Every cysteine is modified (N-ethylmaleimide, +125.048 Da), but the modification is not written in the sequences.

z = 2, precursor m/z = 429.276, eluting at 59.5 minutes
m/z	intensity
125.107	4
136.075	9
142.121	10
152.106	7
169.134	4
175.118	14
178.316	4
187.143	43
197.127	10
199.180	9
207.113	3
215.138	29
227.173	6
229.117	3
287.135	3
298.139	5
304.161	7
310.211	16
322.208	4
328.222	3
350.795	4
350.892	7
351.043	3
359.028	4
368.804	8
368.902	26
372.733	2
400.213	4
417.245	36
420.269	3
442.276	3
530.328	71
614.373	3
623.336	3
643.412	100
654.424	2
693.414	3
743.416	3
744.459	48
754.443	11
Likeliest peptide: LTILLER (prob. 98%)
Chemical formula: C39H72N10O11
Assigned peaks:
m/z 175.12: y1
m/z 187.14: a2
m/z 197.13: b2-H2O
m/z 199.18: int IL-CO
m/z 215.14: b2
m/z 227.17: int IL
m/z 287.14: y2-NH3
m/z 304.16: y2
m/z 310.21: b3-H2O
m/z 322.21: y5^2
m/z 328.22: b3
m/z 372.73: y6^2
m/z 417.25: y3
m/z 420.27: parent-H2O^2
m/z 530.33: y4
m/z 643.41: y5
m/z 744.46: y6

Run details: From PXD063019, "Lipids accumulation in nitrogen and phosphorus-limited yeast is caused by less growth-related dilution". Species listed for the study: Yarrowia lipolytica and Rhodotorula toruloides. Sample details: strain: IFO0880; material: cells; method: label-free data-dependent acquisition, Orbitrap Fusion Lumos. Proteins were digested with trypsin. Frag. method: HCD.